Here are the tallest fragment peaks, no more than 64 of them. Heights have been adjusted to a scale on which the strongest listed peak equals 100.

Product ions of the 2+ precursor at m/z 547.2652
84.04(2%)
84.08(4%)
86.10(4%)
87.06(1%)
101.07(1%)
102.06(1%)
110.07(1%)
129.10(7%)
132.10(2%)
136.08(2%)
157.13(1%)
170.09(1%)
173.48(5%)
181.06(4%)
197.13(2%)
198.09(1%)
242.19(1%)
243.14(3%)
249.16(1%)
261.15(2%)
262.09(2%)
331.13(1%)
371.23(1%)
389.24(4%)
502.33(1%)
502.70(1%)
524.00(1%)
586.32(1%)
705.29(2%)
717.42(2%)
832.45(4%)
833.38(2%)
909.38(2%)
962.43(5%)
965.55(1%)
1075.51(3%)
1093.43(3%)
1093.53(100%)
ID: NM[Oxidation]DSQLKEL (prob. 99%)
Mods: oxidation on M2 | Mass error: +3.4 ppm | Matched intensity: 78% | Protein: Sperm-associated antigen 5 (SPAG5, Q96R06) | Position in protein: 731-739 | Organism: Homo sapiens
Identified fragments:
1093.53,precursor
962.43,b8
86.10,L/I immonium
389.24,y3
84.08,K-NH3 immonium
832.45,y7
243.14,y2-H2O
833.38,b7
705.29,b6
262.09,b2
132.10,y1
84.04,E-H2O immonium
717.42,y6
261.15,y2
102.06,E immonium
87.06,a1
101.07,Q immonium
371.23,y3-H2O
198.09,b2-CH4SO
502.33,y4

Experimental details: Organism: Homo sapiens. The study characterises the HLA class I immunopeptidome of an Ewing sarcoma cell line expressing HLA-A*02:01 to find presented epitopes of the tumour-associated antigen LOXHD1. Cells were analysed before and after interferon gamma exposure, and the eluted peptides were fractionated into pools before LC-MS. Sample conditions: run type: fraction series; strain: SK-N-MC expressing HLA-A*02:01; material: cells; health: Ewing sarcoma; treatment: untreated; extract: HLA class I peptides (bb7.2 immunoprecipitation); fraction: 9. No protease was used to prepare these peptides. Spectrometer: Orbitrap Fusion.